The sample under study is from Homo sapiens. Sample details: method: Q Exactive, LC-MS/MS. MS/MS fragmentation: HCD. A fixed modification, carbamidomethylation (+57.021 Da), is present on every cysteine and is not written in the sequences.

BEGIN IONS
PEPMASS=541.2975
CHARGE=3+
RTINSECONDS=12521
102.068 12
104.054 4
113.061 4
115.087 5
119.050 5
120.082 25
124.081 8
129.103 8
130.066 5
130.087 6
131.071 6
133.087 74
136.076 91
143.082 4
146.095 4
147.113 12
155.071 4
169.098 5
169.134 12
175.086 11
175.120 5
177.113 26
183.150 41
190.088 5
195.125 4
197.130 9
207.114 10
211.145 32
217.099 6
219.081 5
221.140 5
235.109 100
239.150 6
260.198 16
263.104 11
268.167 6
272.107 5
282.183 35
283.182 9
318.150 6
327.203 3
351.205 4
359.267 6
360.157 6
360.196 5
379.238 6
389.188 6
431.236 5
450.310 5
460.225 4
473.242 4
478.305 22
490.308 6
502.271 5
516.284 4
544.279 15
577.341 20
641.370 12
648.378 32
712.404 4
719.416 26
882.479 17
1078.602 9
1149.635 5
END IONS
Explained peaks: {"imm M": 104.054, "int(AA-CO)": 115.087, "imm F": 120.082, "y_1-H2O": 129.103, "y_1-NH3": 130.087, "imm Y": 136.076, "int(AA)": 143.082, "y_1": 147.113, "int(AP)": 169.098, "int(PV-CO)": 169.134, "int(PI-CO)": 183.150, "int(PV)": 197.130, "int(PI)": 211.145, "int(SM)": 219.081, "a_2": 235.109, "y_2": 260.198, "b_2": 263.104, "int(APV)": 268.167, "int(PIA)": 282.183, "int(SMV)": 318.150, "y_7-H2O 2+": 351.205, "y_3": 359.267, "b_3": 360.157, "int(PVY)": 360.196, "int(PIAP)": 379.238, "int(ASMV)": 389.188, "int(SMVL)": 431.236, "b_4": 473.242, "int(PIAPV)": 478.305, "y_4": 490.308, "int(PVYAA)": 502.271, "a_5": 516.284, "b_5": 544.279, "y_5": 577.341, "int(PIAPVY)": 641.370, "y_6": 648.378, "y_7": 719.416, "y_8": 882.479, "y_10": 1078.602, "y_11": 1149.635}
Top hit: DFPIAPVYAASMVLK, firm, 99%
Chemical formula: C77H120N16O20S | Theoretical neutral mass: 1620.8586 Da | Intensity explained: 74% | Protein match: Acetyl-CoA acetyltransferase, mitochondrial (ACAT1, P24752) | Protein positions: 324-338 | Residues whose order the peaks leave open: D1-F2, P6-V7